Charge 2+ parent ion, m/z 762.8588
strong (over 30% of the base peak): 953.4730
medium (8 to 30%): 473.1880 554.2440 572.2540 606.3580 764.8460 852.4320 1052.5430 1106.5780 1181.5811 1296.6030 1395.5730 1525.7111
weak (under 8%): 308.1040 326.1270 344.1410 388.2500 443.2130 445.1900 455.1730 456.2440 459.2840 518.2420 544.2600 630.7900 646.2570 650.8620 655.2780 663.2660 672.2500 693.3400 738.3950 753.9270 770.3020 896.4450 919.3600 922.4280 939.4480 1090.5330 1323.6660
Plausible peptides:
#1 EVDEVTDMFAGLAK [99%]
Modifications: none
Chemical formula: C66H105N15O24S
Theoretical neutral mass: 1523.7178 Da
Mass error: -9.6 ppm
Matched intensity: 71%
Bonds covered: 8 of 13
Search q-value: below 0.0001
Species: Periconia digitata
Observed mass: 1523.703 Da
Residues whose order the peaks leave open: E1-V2, D7-M8, G11-K14
What each peak is: b(3)-H2O+ 326.13, b(3)+ 344.14, y(4)+ 388.25, VDEV internal 443.21, a(4)+ 445.19, b(4)-H2O+ 455.17, y(5)+ 459.28, b(4)+ 473.19, a(5)+ 544.26, b(5)-H2O+ 554.24, b(5)+ 572.25, y(6)+ 606.36, b(6)-H2O+ 655.28, b(7)-H2O+ 770.30, y(8)+ 852.43, b(8)+ 919.36, y(9)+ 953.47, y(10)+ 1052.54, y(11)+ 1181.58, y(12)+ 1296.60

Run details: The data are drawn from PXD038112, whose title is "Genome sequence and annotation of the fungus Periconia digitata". The sample material stems from Periconia digitata. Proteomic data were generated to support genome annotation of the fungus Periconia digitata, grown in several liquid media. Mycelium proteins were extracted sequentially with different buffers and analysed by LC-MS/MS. Experimental condition: strain: Y3 (CNCM I-4278); material: mycelium. Proteins were proteolysed with trypsin. The spectra were recorded on timsTOF Pro.